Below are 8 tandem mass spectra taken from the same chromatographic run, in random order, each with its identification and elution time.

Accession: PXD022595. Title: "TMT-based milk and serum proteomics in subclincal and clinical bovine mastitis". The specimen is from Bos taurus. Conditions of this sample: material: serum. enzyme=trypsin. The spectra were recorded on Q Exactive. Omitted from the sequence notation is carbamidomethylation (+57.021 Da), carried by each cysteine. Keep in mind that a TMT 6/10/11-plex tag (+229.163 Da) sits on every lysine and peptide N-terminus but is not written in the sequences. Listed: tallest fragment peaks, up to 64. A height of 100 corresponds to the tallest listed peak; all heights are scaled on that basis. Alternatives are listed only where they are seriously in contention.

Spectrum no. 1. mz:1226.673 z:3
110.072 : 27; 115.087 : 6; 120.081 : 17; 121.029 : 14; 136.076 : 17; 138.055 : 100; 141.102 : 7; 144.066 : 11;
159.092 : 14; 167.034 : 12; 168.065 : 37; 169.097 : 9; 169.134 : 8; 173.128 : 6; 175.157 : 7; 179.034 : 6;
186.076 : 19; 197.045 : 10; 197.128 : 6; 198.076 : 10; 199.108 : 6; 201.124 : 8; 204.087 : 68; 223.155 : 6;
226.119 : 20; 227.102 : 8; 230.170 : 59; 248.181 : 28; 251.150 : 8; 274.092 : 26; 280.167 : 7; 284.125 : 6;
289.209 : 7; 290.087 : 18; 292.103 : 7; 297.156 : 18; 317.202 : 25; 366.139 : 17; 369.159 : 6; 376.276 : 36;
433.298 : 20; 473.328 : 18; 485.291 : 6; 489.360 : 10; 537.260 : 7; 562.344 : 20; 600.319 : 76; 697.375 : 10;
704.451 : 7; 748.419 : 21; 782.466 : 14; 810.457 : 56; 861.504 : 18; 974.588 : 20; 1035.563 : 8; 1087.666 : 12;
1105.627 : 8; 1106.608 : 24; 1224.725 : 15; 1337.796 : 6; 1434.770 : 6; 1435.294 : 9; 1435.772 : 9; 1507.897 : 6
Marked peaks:
Imm-H: 110.072
Imm-Y: 136.076
Imm-W: 159.092
tag ion: 230.170
int(PAD): 284.125
a1: 289.209
int(PQA): 297.156
b1: 317.202
y1: 376.276
y2: 433.298
b3: 485.291
y3: 562.344
b4: 600.319
b5: 697.375
y4: 748.419
a6: 782.466
b6: 810.457
y5: 861.504
y6: 974.588
b8: 1035.563
y7: 1087.666
b9: 1106.608
y8: 1224.725
y9: 1337.796
y24(2+): 1434.770
y11: 1507.897
Match: SPADPIPQAPAMSIETTAYGLLHLLLWEGK, probability 0.99
RT: 127.9 min

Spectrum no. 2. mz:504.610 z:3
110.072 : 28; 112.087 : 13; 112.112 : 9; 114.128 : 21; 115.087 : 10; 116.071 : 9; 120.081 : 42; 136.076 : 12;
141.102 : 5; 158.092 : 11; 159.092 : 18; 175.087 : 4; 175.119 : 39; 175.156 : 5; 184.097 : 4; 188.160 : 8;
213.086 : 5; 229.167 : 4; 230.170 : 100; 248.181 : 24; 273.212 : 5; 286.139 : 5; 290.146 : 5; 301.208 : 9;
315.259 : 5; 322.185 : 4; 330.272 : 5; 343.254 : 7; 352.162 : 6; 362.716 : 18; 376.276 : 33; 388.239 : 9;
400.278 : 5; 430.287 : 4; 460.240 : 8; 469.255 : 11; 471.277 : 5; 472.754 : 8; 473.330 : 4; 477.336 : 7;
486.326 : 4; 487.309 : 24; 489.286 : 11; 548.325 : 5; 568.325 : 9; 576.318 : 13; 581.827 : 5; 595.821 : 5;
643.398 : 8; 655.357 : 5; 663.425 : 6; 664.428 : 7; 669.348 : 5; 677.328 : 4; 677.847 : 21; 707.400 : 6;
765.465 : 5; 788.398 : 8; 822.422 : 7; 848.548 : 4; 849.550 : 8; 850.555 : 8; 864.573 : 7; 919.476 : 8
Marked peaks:
Imm-R-NH3: 112.087
Imm-F: 120.081
y1-NH3: 158.092
y1: 175.119
tag ion: 230.170
a1: 273.212
int(TSP): 286.139
b1: 301.208
y2: 322.185
y5(2+): 362.716
b2: 388.239
y7-NH3(2+): 460.240
y3: 469.255
b3-H2O: 471.277
b7(2+): 472.754
b3: 489.286
a4: 548.325
y4: 568.325
b4: 576.318
b9(2+): 595.821
b5-H2O: 655.357
y5-NH3: 707.400
b6: 788.398
y6-NH3: 822.422
y7-NH3: 919.476
Match: ASTSPDRVFFR, probability 0.99
RT: 63.0 min

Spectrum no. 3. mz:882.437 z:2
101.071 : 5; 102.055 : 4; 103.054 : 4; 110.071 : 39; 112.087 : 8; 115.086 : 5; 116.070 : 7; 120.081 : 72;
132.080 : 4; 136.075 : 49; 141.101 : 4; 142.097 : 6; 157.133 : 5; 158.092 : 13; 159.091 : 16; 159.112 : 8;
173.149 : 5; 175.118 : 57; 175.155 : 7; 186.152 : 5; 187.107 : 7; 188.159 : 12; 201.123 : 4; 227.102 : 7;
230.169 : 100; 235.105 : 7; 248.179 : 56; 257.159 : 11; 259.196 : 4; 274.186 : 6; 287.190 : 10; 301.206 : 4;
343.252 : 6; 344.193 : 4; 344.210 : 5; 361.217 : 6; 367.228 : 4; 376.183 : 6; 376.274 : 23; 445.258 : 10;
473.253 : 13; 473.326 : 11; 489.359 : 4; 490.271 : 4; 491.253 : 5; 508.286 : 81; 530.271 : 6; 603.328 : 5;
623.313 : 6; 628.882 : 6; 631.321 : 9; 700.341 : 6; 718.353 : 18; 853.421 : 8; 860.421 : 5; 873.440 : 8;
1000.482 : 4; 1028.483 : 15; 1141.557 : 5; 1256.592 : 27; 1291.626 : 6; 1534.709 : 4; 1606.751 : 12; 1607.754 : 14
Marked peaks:
Imm-E: 102.055
Imm-R-NH3: 112.087
Imm-F: 120.081
Imm-Y: 136.075
y1-NH3: 158.092
int(SV-CO): 159.112
y1: 175.118
int(SV): 187.107
tag ion: 230.169
int(FS): 235.105
y2-NH3: 257.159
a1: 259.196
y2: 274.186
b1: 287.190
y3-NH3: 344.193
b2: 344.210
y3: 361.217
int(FLD): 376.183
a3: 445.258
b3: 473.253
y4-H2O: 490.271
y4: 508.286
b4: 530.271
a5: 603.328
y5: 623.313
b5: 631.321
b6-H2O: 700.341
b6: 718.353
precursor-H2O(2+): 873.440
a8: 1000.482
b8: 1028.483
b9: 1141.557
b10: 1256.592
y11: 1291.626
Match: GGEGTSYFLDFSVR, probability 0.90
RT: 91.2 min

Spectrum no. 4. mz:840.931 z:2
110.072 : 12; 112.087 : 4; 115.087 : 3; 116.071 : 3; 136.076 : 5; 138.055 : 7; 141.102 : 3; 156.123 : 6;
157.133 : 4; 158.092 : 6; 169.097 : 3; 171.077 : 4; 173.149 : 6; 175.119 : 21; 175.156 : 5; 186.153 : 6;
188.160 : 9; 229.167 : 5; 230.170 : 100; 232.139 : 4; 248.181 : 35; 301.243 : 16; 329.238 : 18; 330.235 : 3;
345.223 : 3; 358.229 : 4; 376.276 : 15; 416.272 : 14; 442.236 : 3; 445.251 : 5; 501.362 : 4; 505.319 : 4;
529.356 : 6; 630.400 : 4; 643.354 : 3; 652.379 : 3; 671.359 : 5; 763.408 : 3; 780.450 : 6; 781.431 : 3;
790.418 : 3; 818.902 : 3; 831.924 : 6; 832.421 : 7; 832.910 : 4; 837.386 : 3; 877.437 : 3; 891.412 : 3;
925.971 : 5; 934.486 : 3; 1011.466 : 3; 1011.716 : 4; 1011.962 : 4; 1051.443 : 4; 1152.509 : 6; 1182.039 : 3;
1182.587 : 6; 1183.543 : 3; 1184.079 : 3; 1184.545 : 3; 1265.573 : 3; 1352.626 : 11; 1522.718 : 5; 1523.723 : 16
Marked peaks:
Imm-R-NH3: 112.087
y1-NH3: 158.092
y1: 175.119
tag ion: 230.170
y2: 232.139
a1: 301.243
b1: 329.238
y3: 345.223
b2: 416.272
y4-NH3: 442.236
a3: 501.362
b3: 529.356
b4: 630.400
b5: 790.418
precursor-H2O(2+): 831.924
precursor-NH3(2+): 832.421
y9: 891.412
b7: 934.486
y10: 1051.443
y11: 1152.509
y12: 1265.573
y13: 1352.626
Match: VSITCSGSSNNIGR, probability 0.99
RT: 58.5 min

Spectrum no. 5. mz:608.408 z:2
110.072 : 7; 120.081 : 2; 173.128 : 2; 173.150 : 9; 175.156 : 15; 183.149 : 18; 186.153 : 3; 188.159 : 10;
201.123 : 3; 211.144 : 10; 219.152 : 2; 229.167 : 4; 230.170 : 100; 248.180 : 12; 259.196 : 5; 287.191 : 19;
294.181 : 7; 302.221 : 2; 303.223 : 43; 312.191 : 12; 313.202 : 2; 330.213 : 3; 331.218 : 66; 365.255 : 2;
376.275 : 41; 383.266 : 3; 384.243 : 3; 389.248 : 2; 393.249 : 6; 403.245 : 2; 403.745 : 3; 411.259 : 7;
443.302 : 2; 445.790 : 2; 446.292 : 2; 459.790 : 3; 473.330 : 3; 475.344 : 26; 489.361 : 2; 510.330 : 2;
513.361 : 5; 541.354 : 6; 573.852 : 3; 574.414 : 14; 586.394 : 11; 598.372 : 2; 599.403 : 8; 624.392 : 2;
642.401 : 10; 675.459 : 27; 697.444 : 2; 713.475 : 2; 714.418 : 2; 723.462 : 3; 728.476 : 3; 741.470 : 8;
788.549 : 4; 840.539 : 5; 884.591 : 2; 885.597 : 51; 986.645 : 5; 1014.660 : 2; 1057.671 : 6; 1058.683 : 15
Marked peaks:
int(TV-CO): 173.128
int(PI-CO): 183.149
int(TV): 201.123
int(PI): 211.144
tag ion: 230.170
int(PIT-H2O): 294.181
a1: 303.223
int(PIT): 312.191
b1: 331.218
y1: 376.275
int(PITV): 411.259
y6(2+): 443.302
y2: 475.344
int(PITVV): 510.330
a3: 513.361
b3: 541.354
y3: 574.414
precursor-H2O(2+): 599.403
b4-H2O: 624.392
b4: 642.401
y4: 675.459
a5: 713.475
b5-H2O: 723.462
b5: 741.470
y5: 788.549
b6: 840.539
y6: 885.597
Match: TPITVVK, probability 0.99
RT: 65.2 min

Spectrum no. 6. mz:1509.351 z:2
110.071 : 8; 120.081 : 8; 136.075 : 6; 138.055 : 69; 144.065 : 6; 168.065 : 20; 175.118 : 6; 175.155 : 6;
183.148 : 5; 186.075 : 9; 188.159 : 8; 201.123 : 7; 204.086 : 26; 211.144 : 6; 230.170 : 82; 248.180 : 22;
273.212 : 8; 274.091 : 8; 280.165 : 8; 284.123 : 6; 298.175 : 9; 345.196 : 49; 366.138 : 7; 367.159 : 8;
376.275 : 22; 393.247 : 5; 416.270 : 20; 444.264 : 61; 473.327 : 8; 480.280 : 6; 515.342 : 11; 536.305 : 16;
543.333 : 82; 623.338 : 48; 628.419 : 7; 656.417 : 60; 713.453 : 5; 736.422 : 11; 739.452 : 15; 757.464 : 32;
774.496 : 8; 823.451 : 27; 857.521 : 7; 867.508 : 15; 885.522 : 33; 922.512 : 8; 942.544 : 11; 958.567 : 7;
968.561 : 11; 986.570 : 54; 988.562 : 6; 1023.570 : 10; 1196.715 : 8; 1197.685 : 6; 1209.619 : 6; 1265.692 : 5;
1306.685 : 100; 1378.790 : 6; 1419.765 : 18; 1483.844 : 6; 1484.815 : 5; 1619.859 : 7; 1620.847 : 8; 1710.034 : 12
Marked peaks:
int(PL-CO): 183.148
int(LS): 201.123
int(PL): 211.144
tag ion: 230.170
int(PLS-H2O): 280.165
int(PGE): 284.123
int(PLS): 298.175
b1: 345.196
y1: 376.275
a2: 416.270
b2: 444.264
a3: 515.342
y2: 536.305
b3: 543.333
y3: 623.338
a4: 628.419
b4: 656.417
y4: 736.422
b5-H2O: 739.452
b5: 757.464
y5: 823.451
b6-H2O: 867.508
b6: 885.522
b7-H2O: 968.561
b7: 986.570
b9: 1196.715
b12: 1483.844
b14: 1710.034
Match: DVVLTQTPLSLSIIPGEMASISCK, probability 0.90
RT: 104.5 min

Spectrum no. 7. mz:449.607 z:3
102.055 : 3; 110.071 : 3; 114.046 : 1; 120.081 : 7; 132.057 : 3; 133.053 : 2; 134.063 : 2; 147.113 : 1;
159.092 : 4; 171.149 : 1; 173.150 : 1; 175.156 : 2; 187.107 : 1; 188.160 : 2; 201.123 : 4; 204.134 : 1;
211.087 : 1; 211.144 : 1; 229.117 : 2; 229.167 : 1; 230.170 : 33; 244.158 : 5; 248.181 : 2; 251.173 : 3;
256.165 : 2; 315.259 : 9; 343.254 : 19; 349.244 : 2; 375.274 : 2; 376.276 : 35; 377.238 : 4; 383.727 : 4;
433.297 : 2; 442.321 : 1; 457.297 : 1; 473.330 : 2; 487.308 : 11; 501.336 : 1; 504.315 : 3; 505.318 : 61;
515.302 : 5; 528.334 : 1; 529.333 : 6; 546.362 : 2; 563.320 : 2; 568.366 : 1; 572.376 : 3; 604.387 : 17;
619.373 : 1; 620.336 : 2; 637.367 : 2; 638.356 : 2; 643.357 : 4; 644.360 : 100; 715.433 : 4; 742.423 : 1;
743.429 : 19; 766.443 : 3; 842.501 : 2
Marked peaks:
Imm-E: 102.055
Imm-W: 159.092
int(VE-CO): 201.123
int(VE): 229.117
tag ion: 230.170
y2-H2O(2+): 244.158
a1: 315.259
b1: 343.254
y1: 376.276
y2-H2O: 487.308
a2: 501.336
y2: 505.318
b2: 529.333
y3: 604.387
b3: 644.360
a4: 715.433
b4: 743.429
b5: 842.501
Match: IWDVVEK, probability 0.99
RT: 86.4 min

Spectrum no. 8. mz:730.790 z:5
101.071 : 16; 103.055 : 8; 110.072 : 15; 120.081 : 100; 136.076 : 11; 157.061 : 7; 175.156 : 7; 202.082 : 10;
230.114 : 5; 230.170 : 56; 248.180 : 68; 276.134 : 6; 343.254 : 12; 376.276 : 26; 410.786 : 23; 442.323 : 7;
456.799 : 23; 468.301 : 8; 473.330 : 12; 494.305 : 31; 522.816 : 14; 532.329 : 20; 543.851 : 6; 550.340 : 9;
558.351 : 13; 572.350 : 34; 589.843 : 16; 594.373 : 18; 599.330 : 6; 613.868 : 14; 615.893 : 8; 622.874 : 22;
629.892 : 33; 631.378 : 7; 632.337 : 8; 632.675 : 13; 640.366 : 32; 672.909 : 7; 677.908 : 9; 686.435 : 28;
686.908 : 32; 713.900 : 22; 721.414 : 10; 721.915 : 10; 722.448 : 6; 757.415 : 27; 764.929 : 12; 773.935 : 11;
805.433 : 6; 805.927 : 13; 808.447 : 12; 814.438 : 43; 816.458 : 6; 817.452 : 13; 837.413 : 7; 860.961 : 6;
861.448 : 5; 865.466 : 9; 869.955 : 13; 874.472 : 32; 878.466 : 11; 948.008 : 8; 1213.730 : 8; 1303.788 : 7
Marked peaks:
Imm-Q: 101.071
Imm-F: 120.081
int(SN): 202.082
int(TQ): 230.114
tag ion: 230.170
int(FQ): 276.134
y1: 376.276
y3(2+): 410.786
y4(2+): 468.301
b4(2+): 494.305
b5(2+): 522.816
y5(2+): 532.329
b6(2+): 572.350
y6(2+): 589.843
b7-H2O(2+): 613.868
b7(2+): 622.874
y7(2+): 640.366
b8(2+): 686.908
y8(2+): 713.900
b9-H2O(2+): 721.414
b9-H2O(2+) isotope: 721.915
y9(2+): 757.415
b10-H2O(2+): 764.929
b10(2+): 773.935
y10-H2O(2+): 805.433
y10-NH3(2+): 805.927
b11-H2O(2+): 808.447
y10(2+): 814.438
b11(2+): 817.452
b12-H2O(2+): 865.466
y11-NH3(2+): 869.955
b12(2+): 874.472
y11(2+): 878.466
b13(2+): 948.008
Match: WKVDGVTQSSSNFQNSFTDQDSKK, probability 0.99
RT: 73.8 min